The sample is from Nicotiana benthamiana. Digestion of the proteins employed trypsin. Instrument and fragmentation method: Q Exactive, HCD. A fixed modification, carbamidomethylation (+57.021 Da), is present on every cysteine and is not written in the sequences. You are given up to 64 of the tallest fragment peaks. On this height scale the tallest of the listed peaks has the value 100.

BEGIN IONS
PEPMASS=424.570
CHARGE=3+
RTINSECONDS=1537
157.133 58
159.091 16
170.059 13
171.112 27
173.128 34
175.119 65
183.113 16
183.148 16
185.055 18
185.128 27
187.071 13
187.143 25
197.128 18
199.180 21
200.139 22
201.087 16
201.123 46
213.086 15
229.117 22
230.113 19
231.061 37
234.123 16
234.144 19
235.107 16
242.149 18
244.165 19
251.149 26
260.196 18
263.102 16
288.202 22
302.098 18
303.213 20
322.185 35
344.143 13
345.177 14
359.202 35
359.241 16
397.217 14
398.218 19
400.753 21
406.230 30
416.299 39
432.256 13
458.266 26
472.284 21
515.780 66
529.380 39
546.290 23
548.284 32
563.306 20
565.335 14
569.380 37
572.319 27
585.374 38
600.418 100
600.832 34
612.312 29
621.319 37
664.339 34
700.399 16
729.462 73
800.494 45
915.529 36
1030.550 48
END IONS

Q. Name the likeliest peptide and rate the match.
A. AGLDDAEALIRK (secure, 99%)

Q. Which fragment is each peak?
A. 200.14 -> y3-NH3²⁺ | 242.15 -> b3 | 302.10 -> int(DDA) | 303.21 -> y2 | 344.14 -> int(LDD) | 400.75 -> y7²⁺ | 416.30 -> y3 | 458.27 -> y8²⁺ | 515.78 -> y9²⁺ | 529.38 -> y4 | 563.31 -> b11²⁺ | 572.32 -> y10²⁺ | 600.42 -> y5 | 600.83 -> y11²⁺ | 729.46 -> y6 | 800.49 -> y7 | 915.53 -> y8 | 1030.55 -> y9

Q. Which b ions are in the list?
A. b3 and b11.